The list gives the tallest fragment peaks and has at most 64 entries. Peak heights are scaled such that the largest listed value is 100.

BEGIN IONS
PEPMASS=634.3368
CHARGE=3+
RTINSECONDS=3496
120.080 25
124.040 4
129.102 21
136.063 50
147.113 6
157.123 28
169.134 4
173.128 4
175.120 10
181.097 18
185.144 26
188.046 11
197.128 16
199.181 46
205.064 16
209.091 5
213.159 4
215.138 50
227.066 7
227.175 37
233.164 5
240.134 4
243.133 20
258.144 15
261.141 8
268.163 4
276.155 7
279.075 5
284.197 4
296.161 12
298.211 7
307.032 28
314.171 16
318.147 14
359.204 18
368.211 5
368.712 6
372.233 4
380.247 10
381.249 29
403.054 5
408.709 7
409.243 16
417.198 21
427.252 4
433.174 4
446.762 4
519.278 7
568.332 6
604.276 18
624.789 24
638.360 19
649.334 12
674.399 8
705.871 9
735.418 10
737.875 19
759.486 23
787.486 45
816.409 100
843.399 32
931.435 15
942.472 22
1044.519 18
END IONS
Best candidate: ELAILLGM[Oxidation]LDPAEKDEK
Match probability: 99%
Modifications: oxidation on M8
Chemical formula: C83H141N19O29S
Calculated monoisotopic mass: 1899.9863 Da
Precursor mass error: +1.2 ppm
Intensity explained: 37%
Bond coverage: 10 of 16
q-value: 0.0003
Source protein: Peroxiredoxin-6 (PRDX6, P30041)
Precursor neutral mass: 1899.989 Da
Ions assigned:
816.409 y7
215.138 a2
624.789 y11²⁺
129.102 y1-H2O
243.133 b2
737.875 y13²⁺
1044.519 y9
409.243 b4-H2O
314.171 b3
258.144 y2-H2O
931.435 y8
318.147 int(LGM[Oxidation])
296.161 b3-H2O
705.871 y13-CH4SO²⁺
276.155 y2
298.211 int(LAI)
408.709 y7²⁺
519.278 y4
147.113 y1
284.197 int(LLG)
433.174 int(GM[Oxidation]LD)
427.252 b4

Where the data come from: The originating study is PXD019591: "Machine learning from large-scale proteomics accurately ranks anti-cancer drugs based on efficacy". Species sampled: Homo sapiens. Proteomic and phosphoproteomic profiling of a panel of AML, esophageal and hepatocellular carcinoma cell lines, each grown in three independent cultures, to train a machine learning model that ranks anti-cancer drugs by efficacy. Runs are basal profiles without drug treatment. Sample conditions: material: cancer cell line. Cleaved with trypsin. The instrument used was Q Exactive Plus.